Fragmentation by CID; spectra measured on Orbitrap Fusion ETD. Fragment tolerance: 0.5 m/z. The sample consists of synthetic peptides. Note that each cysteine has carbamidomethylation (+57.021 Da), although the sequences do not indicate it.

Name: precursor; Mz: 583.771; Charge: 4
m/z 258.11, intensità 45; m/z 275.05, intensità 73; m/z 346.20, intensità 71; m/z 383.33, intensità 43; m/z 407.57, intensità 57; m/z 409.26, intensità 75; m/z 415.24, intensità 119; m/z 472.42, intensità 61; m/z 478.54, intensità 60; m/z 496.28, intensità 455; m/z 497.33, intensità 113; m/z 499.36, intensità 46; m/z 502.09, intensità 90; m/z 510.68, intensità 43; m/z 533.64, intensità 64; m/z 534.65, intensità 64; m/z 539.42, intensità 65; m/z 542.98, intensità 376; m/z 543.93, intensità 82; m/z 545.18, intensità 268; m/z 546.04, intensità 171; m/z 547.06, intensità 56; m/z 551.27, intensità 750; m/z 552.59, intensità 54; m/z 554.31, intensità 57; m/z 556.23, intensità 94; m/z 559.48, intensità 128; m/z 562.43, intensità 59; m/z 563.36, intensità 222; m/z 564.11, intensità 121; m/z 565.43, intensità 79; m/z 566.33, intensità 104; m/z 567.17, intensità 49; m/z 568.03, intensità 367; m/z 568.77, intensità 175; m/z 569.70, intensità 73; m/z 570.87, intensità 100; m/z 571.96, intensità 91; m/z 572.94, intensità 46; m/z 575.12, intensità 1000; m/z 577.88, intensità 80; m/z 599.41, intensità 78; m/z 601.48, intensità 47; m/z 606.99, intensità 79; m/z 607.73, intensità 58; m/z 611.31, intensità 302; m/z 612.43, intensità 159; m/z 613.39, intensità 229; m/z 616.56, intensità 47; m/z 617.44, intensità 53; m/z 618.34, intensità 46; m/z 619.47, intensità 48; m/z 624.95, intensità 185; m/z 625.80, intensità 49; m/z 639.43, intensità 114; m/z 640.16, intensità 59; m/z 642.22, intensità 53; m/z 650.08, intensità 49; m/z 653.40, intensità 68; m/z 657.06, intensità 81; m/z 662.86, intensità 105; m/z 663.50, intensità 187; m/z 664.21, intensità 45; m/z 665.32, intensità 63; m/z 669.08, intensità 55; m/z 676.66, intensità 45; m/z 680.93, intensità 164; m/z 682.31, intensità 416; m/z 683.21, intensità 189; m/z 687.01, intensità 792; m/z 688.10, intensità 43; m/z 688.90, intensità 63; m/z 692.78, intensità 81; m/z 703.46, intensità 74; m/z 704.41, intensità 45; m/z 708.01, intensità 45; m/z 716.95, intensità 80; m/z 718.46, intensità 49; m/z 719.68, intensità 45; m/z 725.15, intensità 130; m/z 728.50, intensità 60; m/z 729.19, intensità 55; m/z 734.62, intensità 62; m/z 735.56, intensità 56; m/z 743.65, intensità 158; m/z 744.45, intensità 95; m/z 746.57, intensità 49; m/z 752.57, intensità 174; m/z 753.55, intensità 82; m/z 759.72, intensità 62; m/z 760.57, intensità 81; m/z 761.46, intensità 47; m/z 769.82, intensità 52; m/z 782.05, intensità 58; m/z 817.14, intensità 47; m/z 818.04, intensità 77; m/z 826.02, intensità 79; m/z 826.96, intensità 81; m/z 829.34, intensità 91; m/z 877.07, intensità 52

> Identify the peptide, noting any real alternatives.
CNAAYPHLAHLPSAM[Oxidation]ADSSFR, 0.99

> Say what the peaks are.
y(19)+++: 687.01
b(15)+++: 551.27
y(4): 496.28
y(6): 682.31
y(10)++: 542.98
b(10)++: 568.03
y(5): 611.31
y(6) 13C: 683.21
b(11)++: 624.95
b(14)++: 752.57
y(5) 13C: 612.43
b(10)-H2O++: 559.48
y(7)++: 415.24
y(4) 13C: 497.33
y(7): 829.34
y(3): 409.26
b(2): 275.05
b(3): 346.20

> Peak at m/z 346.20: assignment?
mz=346.20; ion=b(3); description=the first 3 residues (CNA), charge 1+

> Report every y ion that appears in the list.
y3, y4, y5, y6, y7, y10 and y19.

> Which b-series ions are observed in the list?
b2, b3, b10, b11, b14 and b15.